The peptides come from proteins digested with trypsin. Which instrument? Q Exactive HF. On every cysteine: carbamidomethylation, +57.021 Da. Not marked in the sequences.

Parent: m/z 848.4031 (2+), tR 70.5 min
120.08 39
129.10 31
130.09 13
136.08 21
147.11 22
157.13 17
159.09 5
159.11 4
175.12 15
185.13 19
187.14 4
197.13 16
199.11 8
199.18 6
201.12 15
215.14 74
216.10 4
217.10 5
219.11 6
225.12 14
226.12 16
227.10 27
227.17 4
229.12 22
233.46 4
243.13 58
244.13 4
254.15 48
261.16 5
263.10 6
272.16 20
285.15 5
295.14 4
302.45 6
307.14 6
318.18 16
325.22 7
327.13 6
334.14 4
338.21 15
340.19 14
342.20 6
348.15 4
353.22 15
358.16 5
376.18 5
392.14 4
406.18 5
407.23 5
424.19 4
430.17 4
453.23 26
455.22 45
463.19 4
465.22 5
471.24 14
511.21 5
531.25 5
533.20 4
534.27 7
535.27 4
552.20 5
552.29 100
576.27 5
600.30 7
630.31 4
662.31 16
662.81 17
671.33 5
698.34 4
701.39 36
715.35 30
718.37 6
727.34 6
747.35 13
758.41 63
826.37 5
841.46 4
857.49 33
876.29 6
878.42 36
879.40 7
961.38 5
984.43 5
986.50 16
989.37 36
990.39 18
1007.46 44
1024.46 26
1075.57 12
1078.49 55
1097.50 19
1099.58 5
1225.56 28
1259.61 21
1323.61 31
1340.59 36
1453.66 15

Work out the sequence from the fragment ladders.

The precursor is at m/z 848.4031, its charge is 2+, and its neutral mass is 1694.792 Da.

y ladder (C-terminus first), start = water + proton (19.018):
y1 147.11: +128.09 = K
y2 261.16: +114.05 = N
y3 318.18: +57.02 = G
y5 552.29: +234.11 = possibly A + Y, or F + S, or H + P
y6 715.35: +163.06 = Y
y7 878.42: +163.07 = Y
y8 1007.46: +129.04 = E
y9 1078.49: +71.03 = A
y10 1225.56: +147.07 = F
y11 1340.59: +115.03 = D
y12 1453.66: +113.07 = L/I
Last y -> MH+ (whole peptide): 242.14 = possibly E + L/I, or K + N

Here is the b series, read from the N-terminus and starting from a proton (1.007):
b2 243.13: +242.12 = possibly E + L/I, or K + N
b4 471.24: +228.11 = possibly D + L/I, or E + V, or M + P

Putting the steps together: <242.12>LDFAEYY<234.11>GNK. This is not a full sequence. Each L may be isoleucine.

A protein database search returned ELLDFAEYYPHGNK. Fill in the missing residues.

EL weighs 242.127, for the gap of 242.12.
PH weighs 234.112, for the gap of 234.11.
Its calculated mass is 1694.794 Da, and the precursor gives 1694.792.

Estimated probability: 0.99
Annotation:
120.08 → immonium F
129.10 → y1-H2O
130.09 → y1-NH3
136.08 → immonium Y
147.11 → y1
199.18 → int LL-CO
201.12 → int LD-CO
215.14 → a2
219.11 → int FA
225.12 → b2-H2O
227.17 → int LL
229.12 → int LD
243.13 → b2
244.13 → y2-NH3
261.16 → y2
263.10 → int DF
318.18 → y3
334.14 → int DFA
338.21 → b3-H2O
342.20 → int LLD
376.18 → int LDF
406.18 → int PHGN
453.23 → b4-H2O
471.24 → b4
531.25 → y9-NH3^2
535.27 → y5-NH3
552.29 → y5
600.30 → b5-H2O
671.33 → b6-H2O
715.35 → y6
727.34 → y12^2
878.42 → y7
1007.46 → y8
1078.49 → y9
1225.56 → y10
1340.59 → y11
1453.66 → y12